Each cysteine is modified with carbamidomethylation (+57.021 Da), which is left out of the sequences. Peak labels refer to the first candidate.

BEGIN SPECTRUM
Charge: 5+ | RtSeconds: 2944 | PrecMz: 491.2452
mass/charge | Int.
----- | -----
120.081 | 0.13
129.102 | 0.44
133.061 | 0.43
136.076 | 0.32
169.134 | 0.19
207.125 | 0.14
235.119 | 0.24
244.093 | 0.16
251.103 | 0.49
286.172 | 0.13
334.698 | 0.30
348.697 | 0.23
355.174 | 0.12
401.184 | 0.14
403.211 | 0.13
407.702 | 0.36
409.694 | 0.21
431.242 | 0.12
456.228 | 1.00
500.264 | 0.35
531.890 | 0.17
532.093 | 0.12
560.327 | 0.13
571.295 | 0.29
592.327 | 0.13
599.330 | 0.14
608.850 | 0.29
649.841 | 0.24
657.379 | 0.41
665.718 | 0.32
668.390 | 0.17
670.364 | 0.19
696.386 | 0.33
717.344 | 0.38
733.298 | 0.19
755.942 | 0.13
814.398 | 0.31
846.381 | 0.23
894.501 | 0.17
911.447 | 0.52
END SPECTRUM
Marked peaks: {"y3 +HAQ": 355.174, "y6 +PQH": 717.344, "y7 +P": 814.398, "y7^2": 407.702, "y8 +P": 911.447, "y8^2": 456.228, "b2 +DQ": 244.093, "b6": 733.298, "b7 +L": 846.381, "PAPH internal": 403.211, "PHPV internal": 431.242, "PPAPH internal": 500.264, "PAPHPV internal": 599.330}
Best hit: DQDMRSLPPAPHPVPPPQHHAQ
Confidence: high
Mods: none | Precursor mass error: +1.2 ppm | Cleavages seen: 7 of 21 | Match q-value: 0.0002 | From protein: Cleavage stimulation factor subunit 2 isoform X1 (LOC113505766, A0A7E5WU60) | Position in protein: 280-301 | Species: Trichoplusia ni | Precursor neutral mass: 2451.190 Da | Order not shown by the fragments: D1-Q2, D3-S6, P8-V14, P17-H19, H20-Q22

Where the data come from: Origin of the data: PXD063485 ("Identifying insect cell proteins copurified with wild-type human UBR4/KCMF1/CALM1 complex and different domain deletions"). Taxonomy: Trichoplusia ni. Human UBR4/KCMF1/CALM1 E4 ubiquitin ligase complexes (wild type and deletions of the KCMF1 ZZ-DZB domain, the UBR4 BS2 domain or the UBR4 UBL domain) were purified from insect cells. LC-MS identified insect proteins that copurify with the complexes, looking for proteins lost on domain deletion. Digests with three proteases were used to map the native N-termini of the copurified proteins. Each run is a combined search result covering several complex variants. Experimental condition: strain: High Five cells; material: purified recombinant human UBR4/KCMF1/CALM1 complex with copurified insect proteins; extract: HisTrap affinity and size-exclusion purification. Cleaved with Asp-N. How were the spectra acquired? On Orbitrap Exploris 480, using HCD.